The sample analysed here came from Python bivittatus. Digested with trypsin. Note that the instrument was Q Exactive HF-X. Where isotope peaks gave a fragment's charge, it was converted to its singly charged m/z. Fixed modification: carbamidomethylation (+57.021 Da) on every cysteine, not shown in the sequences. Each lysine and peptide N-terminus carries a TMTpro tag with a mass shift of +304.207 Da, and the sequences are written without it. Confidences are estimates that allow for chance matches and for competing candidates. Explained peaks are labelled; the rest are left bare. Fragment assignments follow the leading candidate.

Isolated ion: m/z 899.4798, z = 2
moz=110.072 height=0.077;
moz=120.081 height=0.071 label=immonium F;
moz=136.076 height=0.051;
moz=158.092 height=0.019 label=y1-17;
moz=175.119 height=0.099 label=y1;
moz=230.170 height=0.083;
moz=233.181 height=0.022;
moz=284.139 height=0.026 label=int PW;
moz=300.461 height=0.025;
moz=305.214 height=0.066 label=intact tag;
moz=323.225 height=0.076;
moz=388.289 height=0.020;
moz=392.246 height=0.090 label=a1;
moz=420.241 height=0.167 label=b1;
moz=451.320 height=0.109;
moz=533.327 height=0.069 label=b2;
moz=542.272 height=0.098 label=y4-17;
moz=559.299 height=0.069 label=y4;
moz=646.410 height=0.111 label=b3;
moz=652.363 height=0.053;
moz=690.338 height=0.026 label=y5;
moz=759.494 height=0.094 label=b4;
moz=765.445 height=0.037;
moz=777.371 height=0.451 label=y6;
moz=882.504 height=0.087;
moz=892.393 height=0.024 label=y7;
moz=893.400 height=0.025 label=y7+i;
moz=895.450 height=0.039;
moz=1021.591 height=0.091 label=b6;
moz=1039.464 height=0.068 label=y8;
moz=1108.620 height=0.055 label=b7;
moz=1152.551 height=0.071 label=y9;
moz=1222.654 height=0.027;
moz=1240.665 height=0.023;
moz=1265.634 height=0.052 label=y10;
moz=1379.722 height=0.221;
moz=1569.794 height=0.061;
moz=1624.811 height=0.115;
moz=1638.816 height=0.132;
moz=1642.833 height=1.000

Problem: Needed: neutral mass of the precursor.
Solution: M = (m/z − 1.00728) × 2 = 1796.945 Da.

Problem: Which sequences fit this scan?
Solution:
1) DLLLFDSMPWTR | near certain

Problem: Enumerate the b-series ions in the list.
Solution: b1, b2, b3, b4, b6 and b7.

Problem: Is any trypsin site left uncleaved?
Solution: There are none.